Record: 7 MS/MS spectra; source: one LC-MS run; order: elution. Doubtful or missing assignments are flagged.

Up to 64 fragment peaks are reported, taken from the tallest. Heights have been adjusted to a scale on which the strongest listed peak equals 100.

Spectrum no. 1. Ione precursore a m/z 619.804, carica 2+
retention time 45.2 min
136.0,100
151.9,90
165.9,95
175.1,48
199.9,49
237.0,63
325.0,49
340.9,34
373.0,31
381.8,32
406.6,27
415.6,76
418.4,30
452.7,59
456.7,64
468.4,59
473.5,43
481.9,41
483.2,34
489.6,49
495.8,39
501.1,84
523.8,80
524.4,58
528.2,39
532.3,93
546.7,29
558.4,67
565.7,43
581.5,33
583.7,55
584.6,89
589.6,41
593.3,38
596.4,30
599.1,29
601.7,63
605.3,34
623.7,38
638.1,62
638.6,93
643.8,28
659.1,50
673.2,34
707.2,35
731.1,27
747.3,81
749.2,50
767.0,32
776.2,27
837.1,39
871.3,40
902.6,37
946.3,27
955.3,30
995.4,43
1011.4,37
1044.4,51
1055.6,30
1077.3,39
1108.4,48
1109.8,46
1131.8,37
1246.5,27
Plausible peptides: no peptide assigned

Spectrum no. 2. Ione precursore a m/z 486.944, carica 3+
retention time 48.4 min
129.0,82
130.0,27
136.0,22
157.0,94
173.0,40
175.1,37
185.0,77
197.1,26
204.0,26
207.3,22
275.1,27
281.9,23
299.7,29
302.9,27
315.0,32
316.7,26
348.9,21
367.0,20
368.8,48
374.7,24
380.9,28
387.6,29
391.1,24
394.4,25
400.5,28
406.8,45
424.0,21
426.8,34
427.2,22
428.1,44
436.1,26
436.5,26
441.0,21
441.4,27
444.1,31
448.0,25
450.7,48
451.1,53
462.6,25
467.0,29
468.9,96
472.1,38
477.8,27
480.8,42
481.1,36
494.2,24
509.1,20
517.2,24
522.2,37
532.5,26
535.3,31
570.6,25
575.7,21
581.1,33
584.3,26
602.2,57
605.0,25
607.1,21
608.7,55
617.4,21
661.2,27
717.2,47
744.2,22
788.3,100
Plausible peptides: none found

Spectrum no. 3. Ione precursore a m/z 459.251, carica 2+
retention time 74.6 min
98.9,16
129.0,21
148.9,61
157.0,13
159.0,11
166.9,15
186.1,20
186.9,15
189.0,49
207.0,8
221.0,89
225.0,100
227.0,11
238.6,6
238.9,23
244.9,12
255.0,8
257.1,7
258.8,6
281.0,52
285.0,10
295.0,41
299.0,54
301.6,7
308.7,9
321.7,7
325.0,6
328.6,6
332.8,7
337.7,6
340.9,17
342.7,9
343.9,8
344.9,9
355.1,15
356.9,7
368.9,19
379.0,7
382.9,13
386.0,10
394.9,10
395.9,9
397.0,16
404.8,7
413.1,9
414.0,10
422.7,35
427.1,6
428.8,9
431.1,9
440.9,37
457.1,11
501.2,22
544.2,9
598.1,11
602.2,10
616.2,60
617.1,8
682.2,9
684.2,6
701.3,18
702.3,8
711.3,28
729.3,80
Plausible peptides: {"GKSVEDILG": 0.75, "something unlisted": 0.25}
Annotated peaks: 186.1 b2, 189.0 y2, 255.0 b3-H2O, 355.1 b4-NH3, 501.2 b5, 598.1 b6-H2O, 616.2 b6, 617.1 b6+i, 701.3 a7, 711.3 b7-H2O, 729.3 b7

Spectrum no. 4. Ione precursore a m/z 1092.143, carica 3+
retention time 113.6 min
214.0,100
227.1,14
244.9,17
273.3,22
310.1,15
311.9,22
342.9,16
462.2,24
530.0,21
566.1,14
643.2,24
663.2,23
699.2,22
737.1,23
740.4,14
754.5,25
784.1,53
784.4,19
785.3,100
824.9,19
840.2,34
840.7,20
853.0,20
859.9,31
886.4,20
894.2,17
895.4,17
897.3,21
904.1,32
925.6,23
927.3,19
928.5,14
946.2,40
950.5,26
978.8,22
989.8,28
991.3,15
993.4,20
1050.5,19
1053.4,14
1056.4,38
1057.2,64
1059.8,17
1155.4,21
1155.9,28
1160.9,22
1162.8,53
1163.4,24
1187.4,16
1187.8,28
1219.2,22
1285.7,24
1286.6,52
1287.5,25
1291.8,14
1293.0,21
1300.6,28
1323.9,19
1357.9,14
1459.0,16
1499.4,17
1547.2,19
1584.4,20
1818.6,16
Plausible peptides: no peptide assigned

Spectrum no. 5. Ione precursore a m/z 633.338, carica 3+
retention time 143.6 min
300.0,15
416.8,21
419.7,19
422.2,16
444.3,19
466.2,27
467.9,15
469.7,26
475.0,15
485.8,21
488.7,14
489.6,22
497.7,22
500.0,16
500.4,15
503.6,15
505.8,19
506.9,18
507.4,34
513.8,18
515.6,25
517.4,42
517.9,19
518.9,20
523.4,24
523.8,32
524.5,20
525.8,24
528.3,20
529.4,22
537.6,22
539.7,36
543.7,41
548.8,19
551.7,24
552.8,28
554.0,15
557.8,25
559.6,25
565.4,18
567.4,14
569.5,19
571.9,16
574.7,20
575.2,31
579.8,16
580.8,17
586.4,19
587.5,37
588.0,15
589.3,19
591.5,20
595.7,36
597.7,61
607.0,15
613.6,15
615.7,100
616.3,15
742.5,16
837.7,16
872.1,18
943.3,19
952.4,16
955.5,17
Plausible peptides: unknown

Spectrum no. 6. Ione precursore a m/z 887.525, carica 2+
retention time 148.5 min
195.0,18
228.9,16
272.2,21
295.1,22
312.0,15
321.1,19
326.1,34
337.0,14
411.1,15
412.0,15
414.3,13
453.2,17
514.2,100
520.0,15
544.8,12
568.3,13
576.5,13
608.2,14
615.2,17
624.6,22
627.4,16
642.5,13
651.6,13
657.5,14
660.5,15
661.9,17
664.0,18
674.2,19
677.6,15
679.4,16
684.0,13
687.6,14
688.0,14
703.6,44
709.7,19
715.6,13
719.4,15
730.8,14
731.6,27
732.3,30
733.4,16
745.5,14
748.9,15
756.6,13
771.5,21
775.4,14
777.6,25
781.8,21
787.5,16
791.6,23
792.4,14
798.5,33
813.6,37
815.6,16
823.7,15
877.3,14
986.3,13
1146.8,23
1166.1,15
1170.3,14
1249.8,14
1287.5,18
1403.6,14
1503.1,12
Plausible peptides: unknown

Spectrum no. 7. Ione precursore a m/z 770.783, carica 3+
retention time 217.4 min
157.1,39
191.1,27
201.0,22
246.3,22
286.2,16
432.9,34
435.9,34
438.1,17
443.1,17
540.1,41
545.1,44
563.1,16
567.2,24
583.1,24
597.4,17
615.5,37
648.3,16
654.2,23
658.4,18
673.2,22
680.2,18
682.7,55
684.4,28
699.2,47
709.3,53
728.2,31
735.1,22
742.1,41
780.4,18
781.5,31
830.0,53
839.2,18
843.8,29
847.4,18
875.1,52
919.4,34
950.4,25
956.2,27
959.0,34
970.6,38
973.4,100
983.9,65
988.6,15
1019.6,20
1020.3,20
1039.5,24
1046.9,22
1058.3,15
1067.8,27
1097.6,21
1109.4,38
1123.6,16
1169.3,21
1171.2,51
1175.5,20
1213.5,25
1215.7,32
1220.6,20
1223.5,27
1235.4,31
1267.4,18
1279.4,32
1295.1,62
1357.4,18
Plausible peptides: no confident match

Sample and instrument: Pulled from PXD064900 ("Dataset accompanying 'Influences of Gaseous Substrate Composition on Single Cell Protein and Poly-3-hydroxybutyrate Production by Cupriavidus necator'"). The specimen is from Cupriavidus necator H16. Experimental condition: strain: H16 (ATCC 17699); material: cell pellet; medium: defined minimal medium DSM 55 modified. Digestion of the proteins employed trypsin. MS/MS acquired on Orbitrap Fusion Lumos. Fragment m/z values are accurate only to about 0.5.